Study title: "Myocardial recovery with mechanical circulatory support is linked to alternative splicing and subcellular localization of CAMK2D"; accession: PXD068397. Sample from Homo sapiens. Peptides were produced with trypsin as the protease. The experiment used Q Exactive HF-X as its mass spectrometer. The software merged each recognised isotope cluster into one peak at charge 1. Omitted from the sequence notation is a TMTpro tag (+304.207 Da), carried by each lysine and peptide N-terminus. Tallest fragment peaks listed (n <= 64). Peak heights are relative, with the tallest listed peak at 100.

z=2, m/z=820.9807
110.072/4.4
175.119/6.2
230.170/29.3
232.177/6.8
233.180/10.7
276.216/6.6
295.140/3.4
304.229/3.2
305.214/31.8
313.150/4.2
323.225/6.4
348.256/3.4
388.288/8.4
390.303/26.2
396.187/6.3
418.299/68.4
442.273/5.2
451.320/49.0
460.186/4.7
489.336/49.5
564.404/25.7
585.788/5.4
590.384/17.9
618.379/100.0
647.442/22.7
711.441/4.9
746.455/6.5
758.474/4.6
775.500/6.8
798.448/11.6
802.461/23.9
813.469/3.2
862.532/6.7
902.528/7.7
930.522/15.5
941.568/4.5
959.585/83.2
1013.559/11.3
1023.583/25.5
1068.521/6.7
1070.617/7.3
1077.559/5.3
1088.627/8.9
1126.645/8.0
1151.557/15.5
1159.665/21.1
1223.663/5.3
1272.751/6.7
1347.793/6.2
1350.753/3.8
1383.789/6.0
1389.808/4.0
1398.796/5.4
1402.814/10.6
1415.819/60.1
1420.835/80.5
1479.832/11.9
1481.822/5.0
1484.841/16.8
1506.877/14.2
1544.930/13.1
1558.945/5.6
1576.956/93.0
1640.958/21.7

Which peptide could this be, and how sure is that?
LAEPSQM(ox)LK [99%]

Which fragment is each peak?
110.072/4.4 ?
175.119/6.2 ?
230.170/29.3 ?
232.177/6.8 ?
233.180/10.7 ?
276.216/6.6 ?
295.140/3.4 int. PSQ-H2O
304.229/3.2 ?
305.214/31.8 cleaved tag
313.150/4.2 int. PSQ
323.225/6.4 ?
348.256/3.4 ?
388.288/8.4 ?
390.303/26.2 a1
396.187/6.3 ?
418.299/68.4 b1
442.273/5.2 ?
451.320/49.0 y1
460.186/4.7 int. PSQM(ox)
489.336/49.5 b2
564.404/25.7 y2
585.788/5.4 ?
590.384/17.9 a3
618.379/100.0 b3
647.442/22.7 y3-CH4SO
711.441/4.9 y3
746.455/6.5 ?
758.474/4.6 ?
775.500/6.8 y4-CH4SO
798.448/11.6 ?
802.461/23.9 b5
813.469/3.2 ?
862.532/6.7 y5-CH4SO
902.528/7.7 a6
930.522/15.5 b6
941.568/4.5 ?
959.585/83.2 y6-CH4SO
1013.559/11.3 b7-CH4SO
1023.583/25.5 y6
1068.521/6.7 ?
1070.617/7.3 ?
1077.559/5.3 b7
1088.627/8.9 y7-CH4SO
1126.645/8.0 b8-CH4SO
1151.557/15.5 ?
1159.665/21.1 y8-CH4SO
1223.663/5.3 y8
1272.751/6.7 ?
1347.793/6.2 ?
1350.753/3.8 ?
1383.789/6.0 ?
1389.808/4.0 ?
1398.796/5.4 ?
1402.814/10.6 ?
1415.819/60.1 ?
1420.835/80.5 ?
1479.832/11.9 ?
1481.822/5.0 ?
1484.841/16.8 ?
1506.877/14.2 ?
1544.930/13.1 ?
1558.945/5.6 ?
1576.956/93.0 ?
1640.958/21.7 prec

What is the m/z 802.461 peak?
Peak at m/z 802.461, assigned b5: the first 5 residues (LAEPS), charge 1+.

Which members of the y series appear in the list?
y1, y2, y3, y6 and y8.